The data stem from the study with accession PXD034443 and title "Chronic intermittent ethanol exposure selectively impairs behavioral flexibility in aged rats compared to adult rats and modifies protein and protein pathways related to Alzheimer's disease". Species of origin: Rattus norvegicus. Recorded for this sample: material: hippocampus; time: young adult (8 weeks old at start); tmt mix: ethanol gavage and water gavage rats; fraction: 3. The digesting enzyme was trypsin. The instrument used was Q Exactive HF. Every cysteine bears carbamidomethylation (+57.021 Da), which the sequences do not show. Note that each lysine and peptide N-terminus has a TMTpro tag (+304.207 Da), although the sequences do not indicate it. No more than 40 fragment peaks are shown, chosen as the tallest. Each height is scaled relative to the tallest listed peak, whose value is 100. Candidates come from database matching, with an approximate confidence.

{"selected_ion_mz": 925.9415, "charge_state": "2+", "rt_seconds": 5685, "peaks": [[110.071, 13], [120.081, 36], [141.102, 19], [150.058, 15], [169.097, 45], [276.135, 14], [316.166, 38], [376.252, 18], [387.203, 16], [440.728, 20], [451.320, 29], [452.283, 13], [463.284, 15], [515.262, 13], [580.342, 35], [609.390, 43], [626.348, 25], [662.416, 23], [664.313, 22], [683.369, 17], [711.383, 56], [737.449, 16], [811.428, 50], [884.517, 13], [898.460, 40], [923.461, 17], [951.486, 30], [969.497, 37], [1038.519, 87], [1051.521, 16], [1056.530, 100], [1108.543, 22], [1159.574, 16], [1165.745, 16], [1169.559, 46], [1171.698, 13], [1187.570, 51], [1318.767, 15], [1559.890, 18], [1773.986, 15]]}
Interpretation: ASYGQSASMPAFAGAM (0.99)
Modified residues: only the fixed ones
Theoretical neutral mass: 1849.8663 Da
Mass error: +1.1 ppm
Explained intensity: 66%
Termini: one end was not made by the enzyme
Residues the ladder does not order: P10-A15
Assigned peaks: 120.081 = immonium F; 141.102 = internal PA-CO; 150.058 = y_1; 169.097 = internal PA; 276.135 = internal FAG; 316.166 = internal PAF; 376.252 = b_1; 387.203 = internal PAFA; 463.284 = b_2; 515.262 = internal PAFAGA; 626.348 = b_3; 664.313 = y_7; 683.369 = b_4; 811.428 = b_5; 898.460 = b_6; 951.486 = b_7-H2O; 969.497 = b_7; 1038.519 = b_8-H2O; 1056.530 = b_8; 1159.574 = a_9; 1169.559 = b_9-H2O; 1187.570 = b_9